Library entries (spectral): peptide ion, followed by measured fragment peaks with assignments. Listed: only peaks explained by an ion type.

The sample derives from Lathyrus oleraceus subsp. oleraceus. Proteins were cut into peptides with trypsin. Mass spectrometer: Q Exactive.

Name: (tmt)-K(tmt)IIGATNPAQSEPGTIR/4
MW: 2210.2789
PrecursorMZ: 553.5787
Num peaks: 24
112.087 6 imm R-NH3
158.092 16 y1-NH3
175.119 42 y1
230.170 47 intact tag
238.118 4 int. PGT-H2O
256.129 8 int. PGT
271.176 4 y2-NH3
446.272 5 y4
526.297 9 y5-NH3
543.325 32 y5
672.515 9 a2
700.510 15 b2
759.397 13 y7
813.598 21 b3
870.618 31 b4
887.451 13 y8
913.660 25 a5
941.654 41 b5
1014.706 16 a6
1024.692 34 b6-H2O
1042.703 39 b6
1128.749 16 a7
1138.734 19 b7-H2O
1156.744 100 b7
How sure: 99%